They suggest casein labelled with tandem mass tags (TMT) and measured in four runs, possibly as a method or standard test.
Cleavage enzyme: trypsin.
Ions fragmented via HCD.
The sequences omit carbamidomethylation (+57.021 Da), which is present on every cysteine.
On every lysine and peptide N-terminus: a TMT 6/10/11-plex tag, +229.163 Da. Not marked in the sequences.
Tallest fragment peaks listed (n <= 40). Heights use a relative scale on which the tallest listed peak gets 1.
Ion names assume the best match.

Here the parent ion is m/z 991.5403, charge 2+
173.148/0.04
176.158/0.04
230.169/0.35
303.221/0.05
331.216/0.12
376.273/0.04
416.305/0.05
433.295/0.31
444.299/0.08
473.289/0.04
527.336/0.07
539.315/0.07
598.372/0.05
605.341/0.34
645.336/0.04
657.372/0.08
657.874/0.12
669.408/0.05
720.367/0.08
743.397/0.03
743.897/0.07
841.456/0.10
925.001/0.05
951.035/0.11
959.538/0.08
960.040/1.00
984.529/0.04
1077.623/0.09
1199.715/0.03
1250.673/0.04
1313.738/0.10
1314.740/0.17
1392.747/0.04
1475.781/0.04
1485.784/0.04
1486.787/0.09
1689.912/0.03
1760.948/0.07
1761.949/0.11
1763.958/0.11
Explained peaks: 376.273: y1 | 433.295: y2 | 605.341: y4 | 720.367: y5 | 1077.623: y6 | 539.315: y6^2 | 331.216: b1 | 444.299: b2 | 527.336: b3-CH4SO | 598.372: b4-CH4SO | 669.408: b5-CH4SO | 841.456: b7-CH4SO | 1313.738: b9-CH4SO | 1485.784: b11-CH4SO | 303.221: a1 | 416.305: a2 | 959.538: precursor-CH4SO^2 | 645.336: internal GDKD | 230.169: cleaved tag
Possible identities: {"TLM(ox)AAGDKDGDGK": 0.99}
Modifications: oxidation on M3; Formula: C75[13C]12H147N18[15N]3O28S; Cleavages seen: 7 of 12; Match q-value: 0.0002; Measured neutral mass: 1981.066 Da